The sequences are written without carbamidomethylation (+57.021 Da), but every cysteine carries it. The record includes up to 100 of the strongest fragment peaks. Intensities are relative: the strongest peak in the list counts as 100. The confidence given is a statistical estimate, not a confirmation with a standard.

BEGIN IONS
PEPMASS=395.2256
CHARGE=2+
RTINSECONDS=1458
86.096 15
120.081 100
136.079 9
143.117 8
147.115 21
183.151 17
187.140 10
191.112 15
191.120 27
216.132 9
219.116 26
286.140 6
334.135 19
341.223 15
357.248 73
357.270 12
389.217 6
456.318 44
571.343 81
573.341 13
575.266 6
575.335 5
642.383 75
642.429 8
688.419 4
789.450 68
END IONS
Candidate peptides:
1. FADVPIK 98%
Mods: none | Formula: C38H60N8O10 | Calculated mass: 788.4432 Da | Matched intensity: 80% | Precursor neutral mass: 788.437 Da | Residues the ladder does not order: P5-I6
Annotation:
86.096: imm(L/I)
120.081: imm(F)
147.115: y1
191.120: a2
219.116: b2
286.140: internal ADV
334.135: b3
357.248: y3
456.318: y4
571.343: y5
642.383: y6
789.450: precursor

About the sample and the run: The sample was taken from Schistosoma haematobium. The enzyme used for digestion was trypsin. Run on TripleTOF 5600.